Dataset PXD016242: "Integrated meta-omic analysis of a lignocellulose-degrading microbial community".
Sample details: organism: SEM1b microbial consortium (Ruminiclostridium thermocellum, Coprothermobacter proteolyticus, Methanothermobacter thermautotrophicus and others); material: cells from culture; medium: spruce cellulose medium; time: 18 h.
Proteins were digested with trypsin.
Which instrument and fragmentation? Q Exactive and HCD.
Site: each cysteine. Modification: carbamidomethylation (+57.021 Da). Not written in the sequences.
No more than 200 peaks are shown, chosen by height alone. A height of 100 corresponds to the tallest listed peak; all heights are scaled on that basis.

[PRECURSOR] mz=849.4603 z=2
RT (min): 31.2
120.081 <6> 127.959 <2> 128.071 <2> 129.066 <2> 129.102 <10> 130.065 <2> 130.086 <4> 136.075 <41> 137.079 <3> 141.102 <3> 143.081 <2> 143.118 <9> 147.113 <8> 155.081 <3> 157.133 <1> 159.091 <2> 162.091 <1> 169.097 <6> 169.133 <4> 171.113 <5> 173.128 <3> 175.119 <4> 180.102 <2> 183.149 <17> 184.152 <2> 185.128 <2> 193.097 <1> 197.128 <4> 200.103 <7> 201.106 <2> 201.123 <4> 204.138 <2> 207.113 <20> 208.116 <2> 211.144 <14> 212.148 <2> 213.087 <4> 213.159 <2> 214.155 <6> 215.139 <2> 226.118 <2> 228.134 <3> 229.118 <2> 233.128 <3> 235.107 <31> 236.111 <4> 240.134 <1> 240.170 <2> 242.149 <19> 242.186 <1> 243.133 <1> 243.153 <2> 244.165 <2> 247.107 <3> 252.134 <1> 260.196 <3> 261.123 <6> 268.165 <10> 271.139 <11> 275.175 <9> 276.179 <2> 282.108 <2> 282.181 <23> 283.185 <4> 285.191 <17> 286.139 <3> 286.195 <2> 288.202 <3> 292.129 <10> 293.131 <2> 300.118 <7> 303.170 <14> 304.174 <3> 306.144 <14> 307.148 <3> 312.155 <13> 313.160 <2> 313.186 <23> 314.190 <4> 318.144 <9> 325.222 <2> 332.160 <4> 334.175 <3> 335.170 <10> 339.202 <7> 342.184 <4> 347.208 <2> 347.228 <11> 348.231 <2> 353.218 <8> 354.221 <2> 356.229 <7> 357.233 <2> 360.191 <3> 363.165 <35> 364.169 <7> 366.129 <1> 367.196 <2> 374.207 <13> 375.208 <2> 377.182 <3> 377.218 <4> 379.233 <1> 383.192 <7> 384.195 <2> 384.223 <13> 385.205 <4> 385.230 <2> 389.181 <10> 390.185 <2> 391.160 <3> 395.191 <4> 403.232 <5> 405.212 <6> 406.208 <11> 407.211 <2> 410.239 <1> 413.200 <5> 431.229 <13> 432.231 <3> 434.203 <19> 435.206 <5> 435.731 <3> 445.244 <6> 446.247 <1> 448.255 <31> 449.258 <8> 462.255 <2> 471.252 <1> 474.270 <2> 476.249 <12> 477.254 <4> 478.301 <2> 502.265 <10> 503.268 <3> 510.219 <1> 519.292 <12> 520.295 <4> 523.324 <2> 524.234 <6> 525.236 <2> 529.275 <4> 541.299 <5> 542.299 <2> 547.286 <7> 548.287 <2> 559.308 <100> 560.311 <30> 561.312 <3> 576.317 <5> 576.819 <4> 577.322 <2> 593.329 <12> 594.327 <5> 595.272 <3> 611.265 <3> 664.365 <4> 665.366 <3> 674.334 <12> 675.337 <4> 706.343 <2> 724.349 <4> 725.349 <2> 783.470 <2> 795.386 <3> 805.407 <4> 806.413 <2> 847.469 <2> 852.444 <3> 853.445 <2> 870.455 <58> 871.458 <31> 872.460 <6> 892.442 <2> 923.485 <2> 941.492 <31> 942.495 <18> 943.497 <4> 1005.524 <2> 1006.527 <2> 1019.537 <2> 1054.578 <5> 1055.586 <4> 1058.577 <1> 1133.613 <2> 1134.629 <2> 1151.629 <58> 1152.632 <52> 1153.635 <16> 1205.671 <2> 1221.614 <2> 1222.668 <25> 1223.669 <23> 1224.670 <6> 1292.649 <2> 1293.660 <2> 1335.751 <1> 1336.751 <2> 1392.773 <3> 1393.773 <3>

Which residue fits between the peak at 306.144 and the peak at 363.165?
The step is 57.021; glycine (G) has residue mass 57.021 and matches it.

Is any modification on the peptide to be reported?
No reportable modification.

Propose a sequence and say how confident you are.
YAAGIAPIAPVDPDSLK, firm, 99%

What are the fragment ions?
internal AG (129.066), y1-H2O (129.102), y1-NH3 (130.086), immonium Y (136.075), immonium Y 13C (137.079), internal AP-CO (141.102), internal AA (143.081), internal GI-CO (143.118), y1 (147.113), internal IA-CO (157.133), internal AP (169.097), internal PV-CO (169.133), internal GI (171.113), internal SL-CO (173.128), internal PI-CO (183.149), internal PI-CO 13C (184.152), internal IA (185.128), internal PV (197.128), internal AAG (200.103), internal AAG 13C (201.106), internal SL (201.123), a2 (207.113), a2 13C (208.116), internal PI (211.144), internal PI 13C (212.148), internal DP (213.087), b2 (235.107), b2 13C (236.111), internal AGI (242.149), y2-H2O (242.186), internal AGI 13C (243.153), y2 (260.196), internal APV (268.165), internal PDS-H2O (282.108), internal IAP (282.181), internal IAP 13C (283.185), internal PDS (300.118), b3 (306.144), b3 13C (307.148), internal PVD (312.155), internal PVD 13C (313.160), internal AAGI (313.186), internal AAGI 13C (314.190), a4 (335.170), internal GIAP (339.202), y3 (347.228), y3 13C (348.231), internal APIA (353.218), internal APIA 13C (354.221), b4 (363.165), b4 13C (364.169), internal PIAP (379.233), internal APVD (383.192), internal APVD 13C (384.195), internal PDSL (413.200), y8(2+) (435.731), a5 (448.255), a5 13C (449.258), y4 (462.255), y9(2+) (471.252), b5 (476.249), b5 13C (477.254), internal PIAPV (478.301), a6 (519.292), a6 13C (520.295), internal PVDPD (524.234), internal PVDPD 13C (525.236), b6-H2O (529.275), y5-H2O (541.299), y5-H2O 13C (542.299), b6 (547.286), b6 13C (548.287), y5 (559.308), y5 13C (560.311), y5 13C2 (561.312), y11(2+) (576.317), y11(2+) 13C (576.819), y11(2+) 13C2 (577.322), internal PIAPVD (593.329), internal PIAPVD 13C (594.327), internal PVDPDS (611.265), y6 (674.334), y6 13C (675.337), y8-H2O (852.444), y8-H2O 13C (853.445), y8 (870.455), y8 13C (871.458), y8 13C2 (872.460), y9-H2O (923.485), y9 (941.492), y9 13C (942.495), y9 13C2 (943.497), y10 (1054.578), y10 13C (1055.586), y11-H2O (1133.613), y11 (1151.629), y11 13C (1152.632), y11 13C2 (1153.635), y12 (1222.668), y12 13C (1223.669), y12 13C2 (1224.670), y13 (1335.751), y13 13C (1336.751), y14 (1392.773), y14 13C (1393.773)